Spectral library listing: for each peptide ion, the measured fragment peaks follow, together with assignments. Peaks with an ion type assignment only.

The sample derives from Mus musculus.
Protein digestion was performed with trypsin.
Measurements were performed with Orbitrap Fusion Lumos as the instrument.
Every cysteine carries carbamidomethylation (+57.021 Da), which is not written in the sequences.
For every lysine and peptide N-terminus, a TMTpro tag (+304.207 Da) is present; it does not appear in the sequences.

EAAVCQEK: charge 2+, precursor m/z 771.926
289.096 8 CQ internal
305.214 34 intact tag
406.262 27 a1
418.138 6 CQE internal
434.257 82 b1
451.320 31 y1
477.299 8 a2
505.294 60 b2
548.336 21 a3
576.331 100 b3
580.362 18 y2
647.405 10 a4
675.399 47 b4
708.422 14 y3
807.436 8 a5
835.430 17 b5
851.431 5 y4-NH3
868.451 33 y4
963.486 12 b6
967.519 8 y5
1038.559 8 y6
1092.528 9 b7
1109.592 9 y7
Posterior probability: 99%

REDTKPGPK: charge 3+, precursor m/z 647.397
305.214 47 intact tag
451.320 32 y1
461.315 11 b1
548.373 23 y2
605.395 13 y3
688.359 19 b3-NH3
702.447 69 y4
705.386 100 b3
806.434 13 b4
1238.733 19 b5
1940.180 56 precursor
Posterior probability: 99%

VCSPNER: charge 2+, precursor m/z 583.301
112.087 10 Imm-R-NH3
158.092 20 y1-NH3
175.119 100 y1
304.161 12 y2
305.214 43 intact tag
341.145 33 PNE internal
376.288 19 a1
401.178 19 y3-NH3
404.283 38 b1
498.230 53 y4-NH3
515.257 45 y4
564.313 26 b2
585.262 13 y5-NH3
602.289 21 y5
623.350 14 a3
633.333 11 b3-H2O
651.345 39 b3
745.293 11 y6-NH3
762.319 21 y6
1165.595 49 precursor
Posterior probability: 99%

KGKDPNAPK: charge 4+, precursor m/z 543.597
305.214 24 intact tag
451.320 38 y1
548.373 100 y2
619.410 19 y3
737.517 10 b1
830.505 68 y5
1341.867 57 b4
Posterior probability: 99%

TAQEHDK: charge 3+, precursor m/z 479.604
110.071 100 Imm-H
249.098 9 EH-H2O internal
253.093 20 HD internal
267.109 8 EH internal
305.214 29 intact tag
378.267 7 a1
406.262 49 b1
449.305 11 a2
451.320 55 y1
459.289 9 b2-H2O
477.299 66 b2
566.347 73 y2
577.363 18 a3
605.358 63 b3
703.406 42 y3
706.405 22 a4
734.400 50 b4
814.437 9 y4-H2O
832.448 8 y4
871.459 9 b5
986.486 10 b6
Posterior probability: 99%